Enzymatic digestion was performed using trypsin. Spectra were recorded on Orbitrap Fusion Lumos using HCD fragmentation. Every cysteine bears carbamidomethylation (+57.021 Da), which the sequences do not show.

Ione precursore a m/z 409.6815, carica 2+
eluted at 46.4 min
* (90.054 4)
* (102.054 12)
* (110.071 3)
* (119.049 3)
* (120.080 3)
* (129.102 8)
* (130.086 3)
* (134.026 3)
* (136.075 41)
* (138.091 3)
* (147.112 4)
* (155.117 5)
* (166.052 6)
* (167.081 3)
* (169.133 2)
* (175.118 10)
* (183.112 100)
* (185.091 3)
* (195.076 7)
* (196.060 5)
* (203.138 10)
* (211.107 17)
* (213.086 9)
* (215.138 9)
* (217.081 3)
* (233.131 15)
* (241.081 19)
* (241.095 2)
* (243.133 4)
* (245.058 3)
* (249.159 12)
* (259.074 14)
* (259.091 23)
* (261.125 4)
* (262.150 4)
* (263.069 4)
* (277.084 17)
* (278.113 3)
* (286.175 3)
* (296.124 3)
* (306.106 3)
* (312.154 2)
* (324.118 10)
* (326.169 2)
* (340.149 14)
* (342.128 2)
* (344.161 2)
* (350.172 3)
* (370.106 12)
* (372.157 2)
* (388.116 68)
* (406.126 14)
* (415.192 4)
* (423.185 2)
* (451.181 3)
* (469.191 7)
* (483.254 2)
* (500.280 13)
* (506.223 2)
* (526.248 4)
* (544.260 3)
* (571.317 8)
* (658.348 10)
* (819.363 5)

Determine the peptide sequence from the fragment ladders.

For the precursor at m/z 409.6815 in charge state 2+, the neutral mass is 817.348 Da.

y series, reading in from the C-terminus, initial value water plus a proton (19.018):
y1 90.054: +71.036 = A
y2 203.138: +113.084 = L/I
y3 350.172: +147.034 = M(+15.99)
Subtracting the last y ion from MH+: 468.18 = residues not identified by this step

b ladder, read from the N-terminal end, beginning with a proton (1.007):
b(n) 211.107: +210.100 = residues not identified by this step
b(n) 340.149: +129.042 = E
b(n) 469.191: +129.042 = E
Going from the last b ion to the whole peptide (MH+ minus water): 331.15 = residues not identified by this step

Partial sequence: [gap 210.100]EEM(+15.99)LA. L = Leu or Ile.

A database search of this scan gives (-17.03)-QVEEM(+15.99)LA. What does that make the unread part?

Gap 210.100 -> (-17.03)-QV (210.100)
The peptide's calculated mass is 817.353 Da.

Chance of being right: 98%
Peak assignments: y1 at 90.05, y2 at 203.14, y3 at 350.17, b2 at 211.11, b3 at 340.15, b4 at 469.19, y3-64 at 286.18, y5-64 at 544.26, b4-18 at 451.18, a2 at 183.11, a3 at 312.15, internal EEM(+15.99)-18 at 388.12, internal EEM(+15.99) at 406.13, E immonium at 102.05